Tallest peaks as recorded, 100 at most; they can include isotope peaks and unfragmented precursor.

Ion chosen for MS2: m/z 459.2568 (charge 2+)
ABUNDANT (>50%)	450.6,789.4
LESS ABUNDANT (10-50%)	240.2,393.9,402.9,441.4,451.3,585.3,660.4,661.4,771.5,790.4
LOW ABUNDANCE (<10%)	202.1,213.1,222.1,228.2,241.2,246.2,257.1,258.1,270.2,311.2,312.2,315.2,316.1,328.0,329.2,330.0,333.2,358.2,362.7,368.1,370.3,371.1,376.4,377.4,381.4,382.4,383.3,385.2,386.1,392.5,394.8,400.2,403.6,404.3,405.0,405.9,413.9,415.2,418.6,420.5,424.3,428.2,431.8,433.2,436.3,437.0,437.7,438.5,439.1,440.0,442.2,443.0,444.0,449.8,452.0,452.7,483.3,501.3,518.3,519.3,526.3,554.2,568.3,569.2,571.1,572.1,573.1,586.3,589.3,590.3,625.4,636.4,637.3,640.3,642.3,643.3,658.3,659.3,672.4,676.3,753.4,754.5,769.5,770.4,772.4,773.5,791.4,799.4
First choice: KEAAGKSNL [0.99]
PTMs: none; Theoretical neutral mass: 916.4978 Da; Explained intensity: 60%; Protein match: Aldehyde dehydrogenase 1A1 (ALDH1A1, P00352); Species: Homo sapiens; Observed mass: 916.499 Da; Order not fixed by the main ion series: G5-K6, S7-N8
Fragment ions:
240.2 b2-18
258.1 b2
311.2 b3-18
312.2 b3-17
316.1 y3-17
329.2 b3
333.2 y3
383.3 b4-17
393.9 b8^2+
400.2 b4
450.6 precursor-18^2+
501.3 y5-17
518.3 y5
519.3 y5 13C
585.3 b6
586.3 b6 13C
589.3 y6
590.3 y6 13C
642.3 y7-18
643.3 y7-17
660.4 y7
661.4 y7 13C
769.5 b8-17
771.5 y8-18
789.4 y8
790.4 y8 13C

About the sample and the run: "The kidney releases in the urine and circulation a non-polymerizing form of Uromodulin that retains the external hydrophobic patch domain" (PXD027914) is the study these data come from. Organism(s): Homo sapiens. The sample: method: Orbitrap Fusion Lumos, chymotrypsin digest, CID. The protease here was chymotrypsin. The peptide ions were fragmented by CID. Fragment m/z values are accurate only to about 0.5.